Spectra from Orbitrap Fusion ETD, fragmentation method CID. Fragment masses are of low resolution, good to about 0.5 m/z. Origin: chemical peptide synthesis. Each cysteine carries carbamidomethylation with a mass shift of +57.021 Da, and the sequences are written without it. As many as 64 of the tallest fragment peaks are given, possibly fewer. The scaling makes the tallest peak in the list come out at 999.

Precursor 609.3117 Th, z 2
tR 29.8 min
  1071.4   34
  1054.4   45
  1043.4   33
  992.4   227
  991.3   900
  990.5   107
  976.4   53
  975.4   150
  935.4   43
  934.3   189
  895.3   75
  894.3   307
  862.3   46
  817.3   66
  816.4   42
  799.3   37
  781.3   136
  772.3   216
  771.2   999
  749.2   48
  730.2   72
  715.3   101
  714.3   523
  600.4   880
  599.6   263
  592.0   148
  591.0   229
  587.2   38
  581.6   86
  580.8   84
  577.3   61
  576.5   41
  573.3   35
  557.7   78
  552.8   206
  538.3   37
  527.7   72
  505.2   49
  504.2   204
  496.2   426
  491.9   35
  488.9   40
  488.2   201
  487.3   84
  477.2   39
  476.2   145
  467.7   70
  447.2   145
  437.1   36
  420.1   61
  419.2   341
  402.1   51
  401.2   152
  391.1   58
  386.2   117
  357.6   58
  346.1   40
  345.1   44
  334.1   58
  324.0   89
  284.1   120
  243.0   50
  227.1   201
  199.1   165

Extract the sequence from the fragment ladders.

The precursor ion at m/z 609.3117 carries charge 2+, so its neutral mass is 1216.609 Da.

The y-ion series, read from the C-terminus, with a start of 19.018 (water plus a proton):
y ion 401.2: +382.2 = a gap, left open
y ion 488.2: +87.0 = S
y ion 714.3: +226.1 = a gap, perhaps E + P, or L/I + L/I
y ion 771.2: +56.9 = G
y ion 934.3: +163.1 = Y
y ion 991.3: +57.0 = G
MH+ - last y ion: 226.3 = a gap, perhaps E + P, or L/I + L/I

b ladder (N-terminus first), start = proton (1.007):
b2 227.1: +226.1 = a gap, perhaps E + P, or L/I + L/I
b3 284.1: +57.0 = G
b4 447.2: +163.1 = Y
b5 504.2: +57.0 = G
b7 730.2: +226.0 = a gap, perhaps E + P, or L/I + L/I
b8 817.3: +87.1 = S
b10 1043.4: +226.1 = a gap, perhaps E + P, or L/I + L/I
MH+ minus water minus the last b ion: 156.2 = R

Sequence with mass gaps: (226.1 Da)GYG(226.0 Da)S(226.1 Da)R.

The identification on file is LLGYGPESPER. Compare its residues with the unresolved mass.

- LL: calculated 226.168, observed 226.1
- PE: calculated 226.095, observed 226.0
- PE: calculated 226.095, observed 226.1
Total: 1216.609 Da calculated, 1216.609 Da from the precursor.

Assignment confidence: 99%
Ion assignments:
ion	m/z
y3	401.2
y4	488.2
y6	714.3
y6++	357.6
y7	771.2
y7++	386.2
y8	934.3
y8++	467.7
y9	991.3
y9++	496.2
y10++	552.8
b2	227.1
b3	284.1
b4	447.2
b5	504.2
b7	730.2
b8	817.3
b10	1043.4
y9-H2O++	487.3
b8-H2O	799.3
a2	199.1
a4	419.2
a5	476.2
a6	573.3
prec-H2O++	600.4
y3 M+1	402.1
b5 M+1	505.2
y6 M+1	715.3
y7 M+1	772.3
y8 M+1	935.4
y9 M+1	992.4